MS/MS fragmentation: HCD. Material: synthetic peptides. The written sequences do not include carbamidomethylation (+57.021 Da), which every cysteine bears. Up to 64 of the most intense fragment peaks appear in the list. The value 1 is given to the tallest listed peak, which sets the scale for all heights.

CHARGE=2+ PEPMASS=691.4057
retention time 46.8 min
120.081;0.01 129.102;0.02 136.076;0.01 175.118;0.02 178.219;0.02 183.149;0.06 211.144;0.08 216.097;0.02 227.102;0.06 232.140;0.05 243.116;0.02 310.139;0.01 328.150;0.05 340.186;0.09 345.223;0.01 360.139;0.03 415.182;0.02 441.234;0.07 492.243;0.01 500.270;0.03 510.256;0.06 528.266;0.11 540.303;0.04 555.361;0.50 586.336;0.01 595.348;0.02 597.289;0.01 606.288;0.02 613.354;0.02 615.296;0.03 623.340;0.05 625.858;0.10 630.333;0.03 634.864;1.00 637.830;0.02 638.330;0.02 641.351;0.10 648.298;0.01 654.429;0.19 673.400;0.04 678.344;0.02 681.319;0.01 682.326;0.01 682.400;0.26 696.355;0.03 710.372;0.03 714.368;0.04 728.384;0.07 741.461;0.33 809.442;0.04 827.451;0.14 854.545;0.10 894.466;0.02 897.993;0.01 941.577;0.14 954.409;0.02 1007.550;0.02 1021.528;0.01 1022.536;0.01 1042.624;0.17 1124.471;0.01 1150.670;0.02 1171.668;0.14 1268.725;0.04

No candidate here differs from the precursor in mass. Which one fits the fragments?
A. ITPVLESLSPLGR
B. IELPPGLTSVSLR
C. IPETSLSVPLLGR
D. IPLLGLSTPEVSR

Which one? C, IPETSLSVPLLGR. Looking at matched b and y ions, we get 6 for A, 3 for B, 21 for C and 6 for D.

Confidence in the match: confident, 99%
Fragment annotation:
175.118,y1
183.149,a2
211.144,b2
227.102,internal PE
232.140,y2
310.139,internal PET-H2O
328.150,internal PET
340.186,b3
345.223,y3
415.182,internal PETS
441.234,b4
500.270,a5
510.256,b5-H2O
528.266,b5
555.361,y5
586.336,y11 2+
613.354,a6
615.296,internal PETSLS
623.340,b6-H2O
625.858,y12-H2O 2+
634.864,y12 2+
641.351,b6
654.429,y6
682.400,p-H2O 2+
710.372,b7-H2O
728.384,b7
741.461,y7
809.442,b8-H2O
827.451,b8
854.545,y8
941.577,y9
1042.624,y10
1150.670,b11
1171.668,y11
1268.725,y12